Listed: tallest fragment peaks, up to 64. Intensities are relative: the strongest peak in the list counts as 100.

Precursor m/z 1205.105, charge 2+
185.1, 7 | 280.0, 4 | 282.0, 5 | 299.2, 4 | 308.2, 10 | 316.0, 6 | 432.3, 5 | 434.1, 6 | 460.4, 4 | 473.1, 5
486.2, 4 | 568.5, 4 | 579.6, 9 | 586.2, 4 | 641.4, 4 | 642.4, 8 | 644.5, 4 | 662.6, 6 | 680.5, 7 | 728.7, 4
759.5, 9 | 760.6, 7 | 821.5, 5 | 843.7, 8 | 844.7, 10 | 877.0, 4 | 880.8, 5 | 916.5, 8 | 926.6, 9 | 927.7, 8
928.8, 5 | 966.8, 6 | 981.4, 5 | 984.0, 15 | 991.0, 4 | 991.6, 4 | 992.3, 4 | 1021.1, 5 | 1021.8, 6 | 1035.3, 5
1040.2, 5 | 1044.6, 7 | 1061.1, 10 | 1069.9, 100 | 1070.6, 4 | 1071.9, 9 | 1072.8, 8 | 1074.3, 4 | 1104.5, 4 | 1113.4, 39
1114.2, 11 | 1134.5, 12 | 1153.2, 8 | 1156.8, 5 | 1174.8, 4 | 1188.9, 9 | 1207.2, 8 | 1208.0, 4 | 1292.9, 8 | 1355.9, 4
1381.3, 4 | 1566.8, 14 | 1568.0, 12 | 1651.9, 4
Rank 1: IASPPITYPDFYGIDTPEREK (0.99)
Modifications: none; Chemical formula: C111H165N25O35; Intensity explained: 43%; Bonds covered: 9 of 20; Protein match: Amidophosphoribosyltransferase (purF, A0A1S1P706); Taxon: Methylorubrum extorquens; Neutral mass: 2408.195 Da
Fragment ions: b2 = 185.1, y3 = 432.3, b6 = 579.6, y5-17 = 641.4, b7-18 = 662.6, b7 = 680.5, y6 = 759.5, b8 = 843.7, y17^2+ = 1021.1, y9 = 1044.6, y18^2+ = 1069.9, y19^2+ = 1113.4, y13 = 1566.8, y13 iso1 = 1568.0

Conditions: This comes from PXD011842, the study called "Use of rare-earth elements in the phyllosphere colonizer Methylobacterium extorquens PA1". The sample originates from Methylorubrum extorquens PA1. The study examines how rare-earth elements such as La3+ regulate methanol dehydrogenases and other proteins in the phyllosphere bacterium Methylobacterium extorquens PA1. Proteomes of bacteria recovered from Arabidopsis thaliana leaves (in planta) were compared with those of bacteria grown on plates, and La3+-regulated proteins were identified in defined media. Sample conditions: strain: PA1; material: bacterial cells. Digestion enzyme: trypsin. MS/MS on Orbitrap Fusion, fragmentation by HCD. Low-resolution MS/MS; allow 0.5 m/z on fragment masses.